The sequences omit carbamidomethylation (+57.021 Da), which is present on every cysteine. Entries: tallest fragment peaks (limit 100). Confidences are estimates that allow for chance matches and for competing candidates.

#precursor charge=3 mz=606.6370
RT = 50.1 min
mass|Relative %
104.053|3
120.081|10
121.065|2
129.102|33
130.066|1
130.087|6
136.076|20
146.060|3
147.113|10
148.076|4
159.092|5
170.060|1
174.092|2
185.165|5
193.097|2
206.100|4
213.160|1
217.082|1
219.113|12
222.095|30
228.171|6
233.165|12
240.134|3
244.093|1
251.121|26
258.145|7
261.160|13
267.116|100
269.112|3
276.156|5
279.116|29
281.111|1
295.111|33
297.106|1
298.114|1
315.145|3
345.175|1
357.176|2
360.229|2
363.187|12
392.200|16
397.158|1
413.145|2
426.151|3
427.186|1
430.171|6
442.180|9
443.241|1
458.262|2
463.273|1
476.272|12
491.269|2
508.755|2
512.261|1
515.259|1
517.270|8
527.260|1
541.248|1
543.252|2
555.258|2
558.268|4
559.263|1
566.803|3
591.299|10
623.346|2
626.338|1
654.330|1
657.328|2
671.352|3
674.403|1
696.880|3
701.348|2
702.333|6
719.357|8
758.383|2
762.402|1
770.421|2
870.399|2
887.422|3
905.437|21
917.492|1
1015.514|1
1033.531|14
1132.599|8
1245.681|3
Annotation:
mz,ion
147.113,y1+ +K
276.156,y2+ +E
363.187,y3+ +S
476.272,y4+ +L
591.299,y5+ +D
719.357,y6+ +Q
905.437,y7+ +W
1033.531,y8+ +K
517.270,y8++
1132.599,y9+ +V
566.803,y9++
1245.681,y10+ +L
623.346,y10++
696.880,y11++ +F
762.402,y12++ +M
295.111,b2+ +MY
426.151,b3+ +M
129.102,y1-H2O+
130.087,y1-NH3+
258.145,y2-H2O+
130.066,y2-NH3++
345.175,y3-H2O+
458.262,y4-H2O+
701.348,y6-H2O+
702.333,y6-NH3+
887.422,y7-H2O+
1015.514,y8-H2O+
508.755,y8-NH3++
267.116,a2+
185.165,int LV-CO
213.160,int LV
217.082,int SE
228.171,int VK
233.165,int FL-CO
244.093,int QD
251.121,int MF-CO
261.160,int FL
279.116,int MF
315.145,int WQ
357.176,int QDL
360.229,int FLV
392.200,int MFL
430.171,int WQD
442.180,int YMF
443.241,int KWQ
491.269,int MFLV
558.268,int KWQD
104.053,imm. M
120.081,imm. F
136.076,imm. Y
159.092,imm. W
Sequences that fit:
1) MYMFLVKWQDLSEK | 0.99
Monoisotopic mass: 1816.8892 Da
Precursor error: -0.0 ppm
Matched intensity: 83%
Bond coverage: 12 of 13

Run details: For these spectra the fragmentation method was HCD. Sample: chemically synthesised peptides.